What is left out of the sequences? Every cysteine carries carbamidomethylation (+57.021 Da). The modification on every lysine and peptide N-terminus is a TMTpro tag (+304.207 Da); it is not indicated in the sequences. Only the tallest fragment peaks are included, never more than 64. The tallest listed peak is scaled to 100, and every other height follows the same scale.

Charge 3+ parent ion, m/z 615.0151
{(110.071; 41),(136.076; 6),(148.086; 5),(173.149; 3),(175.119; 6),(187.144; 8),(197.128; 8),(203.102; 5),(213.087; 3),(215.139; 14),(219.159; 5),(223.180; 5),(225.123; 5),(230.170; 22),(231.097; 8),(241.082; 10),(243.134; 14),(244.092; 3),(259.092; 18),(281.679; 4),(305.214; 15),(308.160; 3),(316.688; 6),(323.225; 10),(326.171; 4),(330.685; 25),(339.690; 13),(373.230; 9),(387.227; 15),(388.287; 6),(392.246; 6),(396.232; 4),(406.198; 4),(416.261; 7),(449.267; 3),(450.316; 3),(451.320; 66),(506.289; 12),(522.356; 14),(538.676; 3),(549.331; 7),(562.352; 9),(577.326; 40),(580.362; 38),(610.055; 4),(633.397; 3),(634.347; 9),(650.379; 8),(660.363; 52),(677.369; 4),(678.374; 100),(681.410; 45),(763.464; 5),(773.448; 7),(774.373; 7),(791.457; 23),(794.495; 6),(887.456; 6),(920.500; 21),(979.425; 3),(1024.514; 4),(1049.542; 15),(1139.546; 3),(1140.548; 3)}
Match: SGGATIEELTEK
Confidence: 99%
Lower-ranked matches: none found
Intensity explained: 68%; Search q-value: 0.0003; Precursor neutral mass: 1842.023 Da
Peak annotations:
187.14	int(TI-CO)
197.13	int(TI-H2O)
203.10	int(TE-CO)
213.09	int(TE-H2O)
215.14	int(TI)
225.12	int(IE-H2O)
231.10	int(TE)
241.08	int(EE-H2O)
243.13	int(IE)
259.09	int(EE)
281.68	y(2)-H2O^2
305.21	whole tag
392.25	b(1)
449.27	b(2)
451.32	y(1)
506.29	b(3)
549.33	a(4)
562.35	y(2)-H2O
577.33	b(4)
580.36	y(2)
650.38	a(5)
660.36	b(5)-H2O
678.37	b(5)
681.41	y(3)
763.46	a(6)
773.45	b(6)-H2O
791.46	b(6)
794.50	y(4)
920.50	b(7)
1049.54	b(8)

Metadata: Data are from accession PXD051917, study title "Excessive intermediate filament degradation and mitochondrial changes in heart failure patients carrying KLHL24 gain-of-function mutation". The sample analysed here came from Homo sapiens. Proteolysis: trypsin. Spectra were recorded on Orbitrap Exploris 480 using HCD fragmentation.